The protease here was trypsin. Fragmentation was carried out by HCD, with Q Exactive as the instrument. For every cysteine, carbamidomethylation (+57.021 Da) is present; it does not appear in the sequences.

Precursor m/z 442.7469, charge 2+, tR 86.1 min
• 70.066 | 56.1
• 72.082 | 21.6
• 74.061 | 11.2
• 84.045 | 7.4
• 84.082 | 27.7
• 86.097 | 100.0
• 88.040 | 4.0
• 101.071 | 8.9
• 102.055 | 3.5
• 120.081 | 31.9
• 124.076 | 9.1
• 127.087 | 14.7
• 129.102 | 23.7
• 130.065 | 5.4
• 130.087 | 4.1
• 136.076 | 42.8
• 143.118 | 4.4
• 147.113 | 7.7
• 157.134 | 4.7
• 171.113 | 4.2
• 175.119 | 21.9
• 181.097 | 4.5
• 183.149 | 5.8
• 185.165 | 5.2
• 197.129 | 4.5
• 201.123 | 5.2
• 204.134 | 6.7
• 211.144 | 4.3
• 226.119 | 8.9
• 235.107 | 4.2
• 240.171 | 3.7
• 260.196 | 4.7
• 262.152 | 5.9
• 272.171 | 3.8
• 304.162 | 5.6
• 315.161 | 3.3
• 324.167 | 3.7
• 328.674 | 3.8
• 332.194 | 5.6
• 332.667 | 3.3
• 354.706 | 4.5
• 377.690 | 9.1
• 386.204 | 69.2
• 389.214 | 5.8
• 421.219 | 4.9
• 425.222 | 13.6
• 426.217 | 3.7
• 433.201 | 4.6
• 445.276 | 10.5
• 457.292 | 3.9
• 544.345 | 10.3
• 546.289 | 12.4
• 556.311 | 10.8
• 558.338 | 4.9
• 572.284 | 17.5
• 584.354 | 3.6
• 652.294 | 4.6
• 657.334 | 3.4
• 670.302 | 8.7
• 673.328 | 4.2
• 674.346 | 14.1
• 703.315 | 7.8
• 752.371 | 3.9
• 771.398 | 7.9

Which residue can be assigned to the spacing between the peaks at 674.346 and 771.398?
The peaks are 97.052 apart, matching proline (P) with residue mass 97.053.

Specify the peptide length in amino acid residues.
The peptide has 7 residues.

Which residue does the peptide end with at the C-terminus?
It is arginine (R).

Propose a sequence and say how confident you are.
1) LPQLEER, probability 0.99

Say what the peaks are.
immonium L/I = 86.10, y6++ = 386.20, immonium P = 70.07, y1 = 175.12, y5 = 674.35, y4 = 546.29, y6-NH3++ = 377.69, immonium Q = 101.07, PQ internal = 226.12, y6 = 771.40, immonium E-H2O = 84.05, a2 = 183.15, y2 = 304.16, y3 = 433.20, b2 = 211.14, y5-H2O++ = 328.67, immonium E = 102.06

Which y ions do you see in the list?
y1, y2, y3, y4, y5 and y6.

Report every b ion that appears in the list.
b2.

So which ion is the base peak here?
m/z 86.097 is identified as immonium L/I, representing the immonium ion of leucine or isoleucine.

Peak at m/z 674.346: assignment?
The peak at m/z 674.346 is the ion y5, which here means the last 5 residues (QLEER), charge 1+.